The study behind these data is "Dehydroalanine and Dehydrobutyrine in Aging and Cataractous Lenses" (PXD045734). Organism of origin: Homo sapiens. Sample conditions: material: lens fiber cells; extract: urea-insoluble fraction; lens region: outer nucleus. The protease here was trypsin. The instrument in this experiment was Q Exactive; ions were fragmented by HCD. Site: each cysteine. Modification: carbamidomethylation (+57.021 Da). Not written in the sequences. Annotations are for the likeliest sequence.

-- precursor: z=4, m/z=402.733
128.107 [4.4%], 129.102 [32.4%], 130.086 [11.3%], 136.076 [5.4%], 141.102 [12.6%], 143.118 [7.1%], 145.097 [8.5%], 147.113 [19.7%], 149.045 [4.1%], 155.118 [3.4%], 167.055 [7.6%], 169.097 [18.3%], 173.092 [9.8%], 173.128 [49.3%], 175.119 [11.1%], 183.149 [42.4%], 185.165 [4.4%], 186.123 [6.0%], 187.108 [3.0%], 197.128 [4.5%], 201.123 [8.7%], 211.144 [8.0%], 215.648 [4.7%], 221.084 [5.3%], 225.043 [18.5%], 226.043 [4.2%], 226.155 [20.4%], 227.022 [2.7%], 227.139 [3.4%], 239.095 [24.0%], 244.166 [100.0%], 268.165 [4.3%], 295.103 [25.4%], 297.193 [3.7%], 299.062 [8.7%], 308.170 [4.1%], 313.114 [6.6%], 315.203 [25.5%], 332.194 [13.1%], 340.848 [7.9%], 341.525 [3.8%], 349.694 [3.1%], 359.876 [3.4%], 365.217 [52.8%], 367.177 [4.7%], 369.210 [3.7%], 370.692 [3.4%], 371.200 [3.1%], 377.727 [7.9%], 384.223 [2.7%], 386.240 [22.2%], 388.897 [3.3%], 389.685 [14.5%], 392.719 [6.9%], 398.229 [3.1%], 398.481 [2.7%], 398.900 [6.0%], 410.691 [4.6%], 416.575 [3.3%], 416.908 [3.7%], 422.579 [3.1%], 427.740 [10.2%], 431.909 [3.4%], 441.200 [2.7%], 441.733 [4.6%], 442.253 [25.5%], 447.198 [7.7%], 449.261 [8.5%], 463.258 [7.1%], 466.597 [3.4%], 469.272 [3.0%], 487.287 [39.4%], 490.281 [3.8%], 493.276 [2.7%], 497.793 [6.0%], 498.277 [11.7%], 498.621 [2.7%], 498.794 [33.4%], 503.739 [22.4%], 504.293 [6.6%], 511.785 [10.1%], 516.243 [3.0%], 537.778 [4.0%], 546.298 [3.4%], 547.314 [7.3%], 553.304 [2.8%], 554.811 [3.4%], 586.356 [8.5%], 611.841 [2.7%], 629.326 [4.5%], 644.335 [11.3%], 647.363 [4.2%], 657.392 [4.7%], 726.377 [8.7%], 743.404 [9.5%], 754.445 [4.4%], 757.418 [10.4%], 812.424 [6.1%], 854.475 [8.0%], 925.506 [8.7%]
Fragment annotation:
| m/z | ion |
|---|---|
| 129.102 | y1-18 |
| 130.086 | y1-17 |
| 147.113 | y1 |
| 183.149 | a2 |
| 211.144 | b2 |
| 226.155 | y2-18 |
| 227.139 | y2-17 |
| 244.166 | y2 |
| 268.165 | internal PAV |
| 297.193 | y3-18 |
| 315.203 | y3 |
| 341.525 | b9(3+) |
| 369.210 | y4-17 |
| 377.727 | y8(2+) |
| 386.240 | y4 |
| 398.229 | prec-18(4+) |
| 398.481 | prec-17(4+) |
| 427.740 | b7(2+) |
| 431.909 | b12(3+) |
| 466.597 | y13(3+) |
| 469.272 | y5-18 |
| 487.287 | y5 |
| 504.293 | y14(3+) |
| 511.785 | b9(2+) |
| 516.243 | internal TREE |
| 586.356 | y6 |
| 611.841 | b11(2+) |
| 647.363 | b12(2+) |
| 657.392 | y7 |
| 726.377 | b6 |
| 754.445 | y8 |
| 854.475 | b7 |
Peptide matches:
1) PITREEKPAVTAAPK - 99%
Formula: C71H122N20O22
Backbone bonds with an ion: 11 of 14
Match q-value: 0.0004
Species: Homo sapiens
Observed mass: 1606.903 Da
Peptide ends: one end was not made by the enzyme
Stretches of unproven order: T3-E6